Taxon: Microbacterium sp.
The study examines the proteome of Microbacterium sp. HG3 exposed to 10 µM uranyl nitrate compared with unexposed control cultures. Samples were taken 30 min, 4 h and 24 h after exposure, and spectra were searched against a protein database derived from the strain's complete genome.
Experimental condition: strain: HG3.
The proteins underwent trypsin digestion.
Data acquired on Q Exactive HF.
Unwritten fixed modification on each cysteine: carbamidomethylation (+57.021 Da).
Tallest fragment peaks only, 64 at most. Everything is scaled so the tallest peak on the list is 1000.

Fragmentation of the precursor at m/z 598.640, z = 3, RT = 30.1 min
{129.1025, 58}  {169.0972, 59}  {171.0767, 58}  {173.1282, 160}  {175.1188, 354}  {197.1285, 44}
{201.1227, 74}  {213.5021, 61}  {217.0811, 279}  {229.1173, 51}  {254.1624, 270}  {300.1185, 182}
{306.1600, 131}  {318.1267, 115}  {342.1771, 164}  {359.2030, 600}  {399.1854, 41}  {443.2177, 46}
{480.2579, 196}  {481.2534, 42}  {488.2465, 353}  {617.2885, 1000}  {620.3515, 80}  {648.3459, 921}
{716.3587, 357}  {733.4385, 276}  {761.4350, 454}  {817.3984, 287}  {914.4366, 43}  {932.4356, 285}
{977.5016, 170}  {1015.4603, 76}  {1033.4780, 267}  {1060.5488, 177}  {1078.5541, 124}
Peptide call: PRPEPAITDTVEEPSR - secure
Modified residues: none; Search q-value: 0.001; Order taken from the database: P1-R2, P3-E4, P5-A6, P14-S15
Assignments:
{129.1025, 58}(?)  {169.0972, 59}(internal PA)  {171.0767, 58}(?)  {173.1282, 160}(internal TV-CO)  {175.1188, 354}(y1)  {197.1285, 44}(?)
{201.1227, 74}(internal TV)  {213.5021, 61}(?)  {217.0811, 279}(internal TD)  {229.1173, 51}(internal VE)  {254.1624, 270}(b2)  {300.1185, 182}(internal TDT-H2O)
{306.1600, 131}(?)  {318.1267, 115}(internal TDT)  {342.1771, 164}(y3-NH3)  {359.2030, 600}(y3)  {399.1854, 41}(?)  {443.2177, 46}(?)
{480.2579, 196}(b4)  {481.2534, 42}(?)  {488.2465, 353}(y4)  {617.2885, 1000}(y5)  {620.3515, 80}(a6)  {648.3459, 921}(b6)
{716.3587, 357}(y6)  {733.4385, 276}(a7)  {761.4350, 454}(b7)  {817.3984, 287}(y7)  {914.4366, 43}(?)  {932.4356, 285}(y8)
{977.5016, 170}(b9)  {1015.4603, 76}(y9-H2O)  {1033.4780, 267}(y9)  {1060.5488, 177}(b10-H2O)  {1078.5541, 124}(b10)